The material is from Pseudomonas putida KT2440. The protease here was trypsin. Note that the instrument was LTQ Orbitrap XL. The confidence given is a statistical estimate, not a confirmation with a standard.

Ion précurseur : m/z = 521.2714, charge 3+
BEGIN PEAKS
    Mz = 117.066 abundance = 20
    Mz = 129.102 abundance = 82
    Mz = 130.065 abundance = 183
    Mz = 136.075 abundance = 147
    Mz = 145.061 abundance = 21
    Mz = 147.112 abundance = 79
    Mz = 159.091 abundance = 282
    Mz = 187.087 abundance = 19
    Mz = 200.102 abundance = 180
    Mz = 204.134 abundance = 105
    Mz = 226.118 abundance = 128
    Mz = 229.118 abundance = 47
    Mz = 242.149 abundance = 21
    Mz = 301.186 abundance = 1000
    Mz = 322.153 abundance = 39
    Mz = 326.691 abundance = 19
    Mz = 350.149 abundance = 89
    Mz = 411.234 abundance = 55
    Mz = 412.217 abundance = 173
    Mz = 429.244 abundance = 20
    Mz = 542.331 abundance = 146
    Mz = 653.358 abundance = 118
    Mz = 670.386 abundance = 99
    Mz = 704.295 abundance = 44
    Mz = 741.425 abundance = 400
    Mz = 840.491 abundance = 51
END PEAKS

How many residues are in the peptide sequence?
It has 14 residues.

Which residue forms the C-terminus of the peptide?
K = lysine.

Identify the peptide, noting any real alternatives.
GSVEYWVAQIQPGK
Estimated probability: 99%
Close rivals: none found

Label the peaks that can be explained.
* 147.112 = y1
* 204.134 = y2
* 301.186 = y3
* 429.244 = y4
* 542.331 = y5
* 670.386 = y6
* 741.425 = y7
* 840.491 = y8
* 145.061 = b2
* 129.102 = y1-H2O
* 411.234 = y4-H2O
* 412.217 = y4-NH3
* 653.358 = y6-NH3
* 226.118 = b3-H2O
* 704.295 = b6-H2O
* 117.066 = a2
* 200.102 = int(AQ)
* 229.118 = int(VE)
* 242.149 = int(QI)
* 322.153 = int(YW-CO)
* 350.149 = int(YW)
* 136.075 = Y immonium
* 159.091 = W immonium

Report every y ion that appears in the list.
y1, y2, y3, y4, y5, y6, y7 and y8.

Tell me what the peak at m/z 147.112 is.
m/z 147.112 is identified as y1, representing the last residue (K), charge 1+.